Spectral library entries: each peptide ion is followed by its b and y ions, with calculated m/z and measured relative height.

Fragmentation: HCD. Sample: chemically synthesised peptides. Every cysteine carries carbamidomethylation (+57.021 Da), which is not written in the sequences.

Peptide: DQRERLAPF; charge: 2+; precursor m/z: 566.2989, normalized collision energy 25
166.086 | 2 "y1"; 263.139 | 60 "y2"; 334.176 | 5 "y3"; 343.172 | 7 "b5(2+)"; 399.714 | 7 "b6(2+)"; 435.233 | 31 "b7(2+)"; 444.756 | 8 "y7(2+)"; 483.759 | 7 "b8(2+)"
508.785 | 999 "y8(2+)"; 529.237 | 10 "b4"; 603.361 | 12 "y5"; 732.404 | 6 "y6"

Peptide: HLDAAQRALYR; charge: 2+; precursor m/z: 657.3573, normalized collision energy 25
175.119 | 224 "y1"; 251.150 | 105 "b2"; 366.177 | 138 "b3"; 474.772 | 999 "y8(2+)"; 522.303 | 43 "y4"; 532.286 | 133 "y9(2+)"; 588.828 | 66 "y10(2+)"; 792.411 | 41 "b7"
806.463 | 24 "y6"; 948.537 | 126 "y8"; 1063.564 | 35 "y9"; 1139.596 | 202 "b10"; 1176.648 | 21 "y10"

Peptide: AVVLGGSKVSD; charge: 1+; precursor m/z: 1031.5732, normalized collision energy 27
171.113 | 30 "b2"; 270.181 | 150 "b3"; 383.265 | 55 "b4"; 440.287 | 45 "b5"; 448.240 | 153 "y4"; 497.308 | 80 "b6"; 535.272 | 90 "y5"; 584.340 | 162 "b7"
592.294 | 101 "y6"; 649.315 | 271 "y7"; 712.435 | 281 "b8"; 762.399 | 225 "y8"; 811.504 | 999 "b9"; 861.468 | 123 "y9"; 898.536 | 264 "b10"; 960.536 | 7 "y10"

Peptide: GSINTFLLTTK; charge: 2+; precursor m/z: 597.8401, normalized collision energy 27
145.061 | 57 "b2"; 147.113 | 53 "y1"; 248.160 | 114 "y2"; 258.145 | 75 "b3"; 349.208 | 318 "y3"; 372.188 | 63 "b4"; 462.292 | 226 "y4"; 469.271 | 20 "y8(2+)"
473.235 | 69 "b5"; 525.813 | 104 "y9(2+)"; 575.376 | 249 "y5"; 620.304 | 9 "b6"; 722.445 | 454 "y6"; 733.388 | 18 "b7"; 823.492 | 553 "y7"; 846.472 | 18 "b8"
937.535 | 999 "y8"; 1050.619 | 83 "y9"

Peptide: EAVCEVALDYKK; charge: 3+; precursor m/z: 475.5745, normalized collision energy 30
147.113 | 125 "y1"; 201.087 | 95 "b2"; 219.639 | 57 "y3(2+)"; 275.208 | 109 "y2"; 277.153 | 32 "y4(2+)"; 300.155 | 112 "b3"; 333.695 | 86 "y5(2+)"; 369.213 | 107 "y6(2+)"
418.747 | 89 "y7(2+)"; 438.271 | 296 "y3"; 460.186 | 141 "b4"; 483.269 | 95 "y8(2+)"; 553.298 | 463 "y4"; 563.284 | 999 "y9(2+)"; 589.229 | 70 "b5"; 612.818 | 154 "y10(2+)"
666.382 | 420 "y5"; 688.297 | 70 "b6"; 737.419 | 763 "y6"; 836.488 | 424 "y7"; 965.530 | 205 "y8"; 1125.561 | 54 "y9"

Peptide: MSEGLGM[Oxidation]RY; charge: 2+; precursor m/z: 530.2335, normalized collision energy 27
182.081 | 110 "y1"; 219.080 | 466 "b2"; 271.623 | 12 "y4(2+)"; 328.165 | 48 "y5(2+)"; 338.182 | 78 "y2"; 348.122 | 73 "b3"; 356.676 | 29 "y6(2+)"; 405.144 | 127 "b4"
421.197 | 97 "y7(2+)"; 439.697 | 36 "b8(2+)"; 464.713 | 125 "y8(2+)"; 485.218 | 89 "y3"; 518.228 | 52 "b5"; 542.239 | 999 "y4"; 575.249 | 4 "b6"; 655.323 | 209 "y5"
712.345 | 842 "y6"; 722.285 | 3 "b7"; 841.387 | 576 "y7"; 928.419 | 689 "y8"

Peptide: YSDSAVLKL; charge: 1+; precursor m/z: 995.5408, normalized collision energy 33
251.103 | 178 "b2"; 260.197 | 648 "y2"; 366.130 | 293 "b3"; 373.281 | 405 "y3"; 453.162 | 222 "b4"; 472.349 | 192 "y4"; 524.199 | 999 "b5"; 543.386 | 81 "y5"
623.267 | 721 "b6"; 630.419 | 101 "y6"; 736.351 | 171 "b7"; 745.445 | 76 "y7"

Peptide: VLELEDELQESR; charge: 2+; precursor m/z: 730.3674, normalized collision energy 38
175.119 | 336 "y1"; 213.160 | 999 "b2"; 262.151 | 520 "y2"; 342.202 | 352 "b3"; 391.194 | 196 "y3"; 455.286 | 20 "b4"; 503.228 | 21 "y8(2+)"; 519.252 | 277 "y4"
632.336 | 468 "y5"; 761.379 | 649 "y6"; 876.406 | 628 "y7"; 1005.448 | 719 "y8"; 1118.532 | 628 "y9"; 1247.575 | 546 "y10"; 1360.659 | 64 "y11"

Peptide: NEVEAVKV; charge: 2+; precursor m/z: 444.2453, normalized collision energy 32
118.086 | 106 "y1"; 244.093 | 657 "b2"; 246.181 | 999 "y2"; 322.703 | 24 "y6(2+)"; 343.161 | 200 "b3"; 345.250 | 242 "y3"; 416.287 | 308 "y4"; 472.204 | 36 "b4"
543.241 | 55 "b5"; 545.329 | 619 "y5"; 644.398 | 467 "y6"; 773.440 | 56 "y7"

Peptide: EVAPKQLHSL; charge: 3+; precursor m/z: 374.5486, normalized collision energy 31
110.071 | 373 "Imm-H"; 132.102 | 197 "y1"; 219.134 | 423 "y2"; 356.193 | 376 "y3"; 363.219 | 123 "y6(2+)"; 411.745 | 999 "y7(2+)"; 447.264 | 265 "y8(2+)"; 469.277 | 106 "y4"
597.336 | 300 "y5"; 725.430 | 470 "y6"; 822.483 | 131 "y7"

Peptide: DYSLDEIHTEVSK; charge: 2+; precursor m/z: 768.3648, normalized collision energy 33
147.113 | 685 "y1"; 234.145 | 802 "y2"; 279.098 | 938 "b2"; 333.213 | 205 "y3"; 366.130 | 686 "b3"; 462.256 | 258 "y4"; 529.262 | 309 "y9(2+)"; 563.304 | 657 "y5"
585.804 | 263 "y10(2+)"; 629.320 | 529 "y11(2+)"; 700.362 | 999 "y6"; 813.446 | 420 "y7"; 942.489 | 457 "y8"; 1057.516 | 858 "y9"; 1170.600 | 378 "y10"; 1203.516 | 135 "b10"
1257.632 | 639 "y11"

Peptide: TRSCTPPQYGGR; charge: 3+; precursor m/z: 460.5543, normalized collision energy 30
175.119 | 150 "y1"; 289.162 | 219 "y3"; 303.637 | 56 "b5(2+)"; 339.172 | 178 "y6(2+)"; 352.163 | 164 "b6(2+)"; 387.698 | 549 "y7(2+)"; 452.225 | 600 "y4"; 505.219 | 131 "b4"
580.284 | 294 "y5"; 606.266 | 753 "b5"; 677.337 | 999 "y6"; 774.389 | 213 "y7"; 928.431 | 40 "b8"

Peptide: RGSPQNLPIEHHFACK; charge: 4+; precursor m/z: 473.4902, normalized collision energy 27
147.113 | 20 "y1"; 199.611 | 10 "b4(2+)"; 214.130 | 9 "b2"; 263.640 | 62 "b5(2+)"; 301.162 | 117 "b3"; 307.143 | 31 "y2"; 320.662 | 103 "b6(2+)"; 331.658 | 10 "y5(2+)"
377.204 | 53 "b7(2+)"; 378.181 | 21 "y3"; 380.187 | 96 "y9(3+)"; 398.215 | 5 "b4"; 400.187 | 22 "y6(2+)"; 417.882 | 7 "y10(3+)"; 464.708 | 35 "y7(2+)"; 521.250 | 87 "y8(2+)"
525.249 | 43 "y4"; 526.273 | 167 "b5"; 569.777 | 999 "y9(2+)"; 615.323 | 7 "b11(2+)"; 626.319 | 58 "y10(2+)"; 640.316 | 426 "b6"; 662.308 | 47 "y5"; 683.340 | 68 "y11(2+)"
683.852 | 50 "b12(2+)"; 753.400 | 23 "b7"; 799.367 | 41 "y6"; 928.409 | 49 "y7"; 1041.493 | 13 "y8"; 1138.546 | 19 "y9"